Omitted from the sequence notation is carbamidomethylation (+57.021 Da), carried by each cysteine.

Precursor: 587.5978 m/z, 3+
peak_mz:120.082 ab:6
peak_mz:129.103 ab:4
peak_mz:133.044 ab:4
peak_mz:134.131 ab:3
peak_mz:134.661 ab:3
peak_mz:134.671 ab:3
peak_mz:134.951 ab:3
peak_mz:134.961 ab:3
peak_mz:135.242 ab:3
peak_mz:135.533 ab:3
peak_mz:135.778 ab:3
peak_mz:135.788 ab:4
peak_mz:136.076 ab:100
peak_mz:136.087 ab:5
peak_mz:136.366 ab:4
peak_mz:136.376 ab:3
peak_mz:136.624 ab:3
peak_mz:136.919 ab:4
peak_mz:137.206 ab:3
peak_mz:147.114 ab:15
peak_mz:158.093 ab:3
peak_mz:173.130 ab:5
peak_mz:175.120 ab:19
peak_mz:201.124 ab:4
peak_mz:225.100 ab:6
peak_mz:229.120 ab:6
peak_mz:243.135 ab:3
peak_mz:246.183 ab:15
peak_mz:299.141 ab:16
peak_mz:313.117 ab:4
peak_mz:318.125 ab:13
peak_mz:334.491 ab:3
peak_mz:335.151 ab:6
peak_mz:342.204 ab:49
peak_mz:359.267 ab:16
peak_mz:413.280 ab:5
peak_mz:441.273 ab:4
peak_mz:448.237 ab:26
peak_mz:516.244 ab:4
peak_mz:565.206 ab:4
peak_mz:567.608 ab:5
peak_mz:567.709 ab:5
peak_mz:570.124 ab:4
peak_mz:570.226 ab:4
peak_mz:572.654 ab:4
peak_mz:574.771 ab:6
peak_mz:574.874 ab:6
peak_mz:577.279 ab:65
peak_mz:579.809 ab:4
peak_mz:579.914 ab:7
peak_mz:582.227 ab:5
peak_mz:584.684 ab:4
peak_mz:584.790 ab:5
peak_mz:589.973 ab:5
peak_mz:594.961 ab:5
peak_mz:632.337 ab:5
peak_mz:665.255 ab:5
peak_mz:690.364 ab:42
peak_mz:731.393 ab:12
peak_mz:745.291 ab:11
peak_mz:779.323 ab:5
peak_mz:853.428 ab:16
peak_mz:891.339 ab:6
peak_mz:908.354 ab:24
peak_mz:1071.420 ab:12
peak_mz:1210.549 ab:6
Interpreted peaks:
  133.044 Imm-C(cam)
  136.076 Imm-Y
  158.093 y1-NH3
  175.120 y1
  225.100 internal-SH
  243.135 internal-IE
  299.141 a2
  318.125 y2-NH3
  335.151 y2
  448.237 y3
  577.279 y4
  690.364 y5
  779.323 b6
  853.428 y6
  891.339 b7-NH3
  908.354 b7
  1071.420 b8
  1210.549 y9
Rank 1: YYSHNNEYIEICR
Estimated probability: 0.99
Modified residues: only the fixed ones | Chemical formula: C77H109N21O25S | Calculated mass: 1759.7624 Da | Mass error: +5.2 ppm

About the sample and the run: Sampled organism(s): Arabidopsis thaliana. Experimental condition: strain: Col-0; genotype: wild type; material: seedlings (cotyledons); treatment: lincomycin; time: 6 days after sowing; extract: soluble protein fraction. Enzymatic digestion was performed using trypsin. Measurements were performed with Q Exactive as the instrument.